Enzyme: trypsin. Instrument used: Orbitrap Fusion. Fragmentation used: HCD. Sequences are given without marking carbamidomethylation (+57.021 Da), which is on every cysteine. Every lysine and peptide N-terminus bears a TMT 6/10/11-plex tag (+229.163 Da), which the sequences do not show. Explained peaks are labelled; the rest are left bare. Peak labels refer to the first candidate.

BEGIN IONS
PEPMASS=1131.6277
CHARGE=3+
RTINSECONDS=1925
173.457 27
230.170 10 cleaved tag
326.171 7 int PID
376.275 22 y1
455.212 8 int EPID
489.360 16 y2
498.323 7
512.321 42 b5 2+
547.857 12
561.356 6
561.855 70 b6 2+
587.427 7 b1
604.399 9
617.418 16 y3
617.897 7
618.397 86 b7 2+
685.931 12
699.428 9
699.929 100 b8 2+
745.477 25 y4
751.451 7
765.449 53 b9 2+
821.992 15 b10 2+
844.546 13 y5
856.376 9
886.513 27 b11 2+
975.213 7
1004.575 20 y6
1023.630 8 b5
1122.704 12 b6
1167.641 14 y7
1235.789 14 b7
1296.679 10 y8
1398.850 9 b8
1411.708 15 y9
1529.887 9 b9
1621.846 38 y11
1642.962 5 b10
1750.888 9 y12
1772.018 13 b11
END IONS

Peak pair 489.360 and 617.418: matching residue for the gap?
Observed difference: 128.058. Matching residue: glutamine (Q). Residue mass: 128.059.

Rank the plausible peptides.
KHGLEVIYMIEPIDEYCVQQLK
Probability: 99%

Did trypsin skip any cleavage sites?
The number of missed sites is 1: after K1.